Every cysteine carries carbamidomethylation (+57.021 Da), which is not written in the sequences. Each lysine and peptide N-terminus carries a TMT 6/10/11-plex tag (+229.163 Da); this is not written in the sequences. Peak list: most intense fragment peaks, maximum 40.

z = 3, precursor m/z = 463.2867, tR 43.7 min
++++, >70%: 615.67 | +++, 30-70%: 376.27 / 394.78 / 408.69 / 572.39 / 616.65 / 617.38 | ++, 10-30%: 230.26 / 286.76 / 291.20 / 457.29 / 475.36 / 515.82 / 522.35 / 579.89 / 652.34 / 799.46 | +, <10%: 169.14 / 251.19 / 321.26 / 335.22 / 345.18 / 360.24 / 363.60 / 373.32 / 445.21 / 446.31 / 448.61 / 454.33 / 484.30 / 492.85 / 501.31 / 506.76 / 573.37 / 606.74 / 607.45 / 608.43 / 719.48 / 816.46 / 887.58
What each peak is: 376.27 y(1) | 475.36 y(2) | 572.39 y(3) | 286.76 y(3)(2+) | 719.48 y(4) | 360.24 y(4)(2+) | 887.58 y(6) | 522.35 y(7)(2+) | 345.18 b(1) | 501.31 b(2) | 251.19 b(2)(2+) | 335.22 b(4)(2+) | 816.46 b(5) | 408.69 b(5)(2+) | 506.76 b(7)(2+) | 484.30 b(2)-NH3 | 652.34 b(4)-NH3 | 799.46 b(5)-NH3 | 573.37 y(3) M+1
Putative IDs: {"DRPAFPVK": "99%"}
Calculated mass: 1386.8389 Da
Error: -0.5 ppm
Backbone bonds with an ion: 6 of 7
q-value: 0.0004
From protein: Chromatin assembly factor 1 subunit A (CHAF1A, Q13111)
Neutral mass: 1386.838 Da
Order not shown by the fragments: P3-A4

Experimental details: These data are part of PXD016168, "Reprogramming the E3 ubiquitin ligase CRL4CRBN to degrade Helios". The sample derives from Homo sapiens. The proteins underwent trypsin digestion. The mass spectrometer used was Orbitrap Fusion Lumos, with CID as the fragmentation method. Fragment tolerance: 0.5 m/z.